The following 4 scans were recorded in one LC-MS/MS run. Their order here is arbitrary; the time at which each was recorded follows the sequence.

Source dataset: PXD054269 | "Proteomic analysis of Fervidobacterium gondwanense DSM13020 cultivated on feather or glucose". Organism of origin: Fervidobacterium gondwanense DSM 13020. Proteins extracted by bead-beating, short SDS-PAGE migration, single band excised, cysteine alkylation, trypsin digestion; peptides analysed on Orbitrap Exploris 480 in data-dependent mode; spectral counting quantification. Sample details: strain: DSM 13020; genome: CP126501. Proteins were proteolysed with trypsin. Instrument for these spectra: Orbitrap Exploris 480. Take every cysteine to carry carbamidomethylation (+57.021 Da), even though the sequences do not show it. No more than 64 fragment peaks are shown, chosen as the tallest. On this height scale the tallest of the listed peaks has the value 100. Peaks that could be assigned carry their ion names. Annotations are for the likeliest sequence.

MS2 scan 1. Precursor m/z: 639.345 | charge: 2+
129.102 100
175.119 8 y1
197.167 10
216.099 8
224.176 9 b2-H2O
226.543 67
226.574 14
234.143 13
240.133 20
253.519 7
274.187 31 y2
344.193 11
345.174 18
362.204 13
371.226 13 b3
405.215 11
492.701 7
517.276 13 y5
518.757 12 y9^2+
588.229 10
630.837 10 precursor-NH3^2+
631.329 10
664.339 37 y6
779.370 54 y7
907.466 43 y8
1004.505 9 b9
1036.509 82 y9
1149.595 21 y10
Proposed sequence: KIEKDFGGEVR
Posterior probability: 99%
Competing matches: n/a
RT: 18.5 min

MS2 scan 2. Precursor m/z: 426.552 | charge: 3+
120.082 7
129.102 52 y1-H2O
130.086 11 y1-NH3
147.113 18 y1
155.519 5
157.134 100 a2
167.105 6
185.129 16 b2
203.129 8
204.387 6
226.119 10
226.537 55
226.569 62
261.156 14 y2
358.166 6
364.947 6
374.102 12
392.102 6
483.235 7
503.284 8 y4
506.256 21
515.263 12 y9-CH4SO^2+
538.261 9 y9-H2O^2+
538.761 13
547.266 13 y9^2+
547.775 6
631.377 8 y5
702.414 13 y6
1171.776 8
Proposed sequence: AIEDM(ox)AKELNK
Posterior probability: 99%
Competing matches: n/a
RT: 41.4 min

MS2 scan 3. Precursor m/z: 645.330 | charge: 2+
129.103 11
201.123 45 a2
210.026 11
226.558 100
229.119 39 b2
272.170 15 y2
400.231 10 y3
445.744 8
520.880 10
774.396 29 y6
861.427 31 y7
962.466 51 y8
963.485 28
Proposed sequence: DIVTSCTLQPR
Posterior probability: 99%
Competing matches: n/a
RT: 46.1 min

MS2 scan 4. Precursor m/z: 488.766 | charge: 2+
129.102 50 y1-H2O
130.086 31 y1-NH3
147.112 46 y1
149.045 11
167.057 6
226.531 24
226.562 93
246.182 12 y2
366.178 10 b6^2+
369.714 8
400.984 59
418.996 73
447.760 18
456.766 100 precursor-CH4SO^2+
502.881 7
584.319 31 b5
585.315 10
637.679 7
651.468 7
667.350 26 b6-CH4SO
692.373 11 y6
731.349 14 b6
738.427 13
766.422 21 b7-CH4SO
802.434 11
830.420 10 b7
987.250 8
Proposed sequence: QRVAEM(ox)VK
Posterior probability: 99%
Competing matches: n/a
RT: 16.3 min